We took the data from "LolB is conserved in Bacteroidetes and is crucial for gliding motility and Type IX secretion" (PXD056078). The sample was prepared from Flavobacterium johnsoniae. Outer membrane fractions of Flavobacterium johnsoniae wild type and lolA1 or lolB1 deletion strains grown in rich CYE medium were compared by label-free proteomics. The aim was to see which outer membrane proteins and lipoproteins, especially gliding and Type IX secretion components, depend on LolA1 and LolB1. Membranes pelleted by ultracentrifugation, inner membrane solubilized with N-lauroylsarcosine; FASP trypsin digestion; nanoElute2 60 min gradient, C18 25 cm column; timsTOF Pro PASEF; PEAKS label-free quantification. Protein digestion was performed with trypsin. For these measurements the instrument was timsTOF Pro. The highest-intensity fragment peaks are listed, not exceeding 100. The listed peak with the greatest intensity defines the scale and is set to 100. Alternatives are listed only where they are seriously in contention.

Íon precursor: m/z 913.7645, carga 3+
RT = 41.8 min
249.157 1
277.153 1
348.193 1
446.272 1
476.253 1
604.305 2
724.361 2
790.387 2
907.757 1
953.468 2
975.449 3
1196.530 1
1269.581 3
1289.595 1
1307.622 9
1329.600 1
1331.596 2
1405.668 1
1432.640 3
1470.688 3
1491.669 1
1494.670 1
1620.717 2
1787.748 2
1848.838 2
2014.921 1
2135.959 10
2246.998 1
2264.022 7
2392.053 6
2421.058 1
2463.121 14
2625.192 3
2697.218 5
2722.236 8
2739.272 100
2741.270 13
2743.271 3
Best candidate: LYAQQWTEVQYPQETQYDLTGR plus a sodium ion in place of a proton (+21.982 Da), site not determined
Confidence: good
From protein: RagB/SusD domain protein (Fjoh_0404, A5FMX2) | Protein's organism: Flavobacterium johnsoniae | Precursor neutral mass: 2738.272 Da
Marked peaks:
  249.157 a2
  277.153 b2
  348.193 b3
  446.272 y4
  476.253 b4
  604.305 b5
  724.361 y6
  790.387 b6
  907.757 p-H2O^3
  953.468 y8
  975.449 y16^2
  1196.530 y19^2
  1269.581 b10
  1289.595 y11-H2O
  1307.622 y11
  1432.640 b11
  1470.688 y12
  1848.838 y15
  2135.959 y17
  2246.998 y18-NH3
  2264.022 y18
  2392.053 y19
  2463.121 y20
  2739.272 p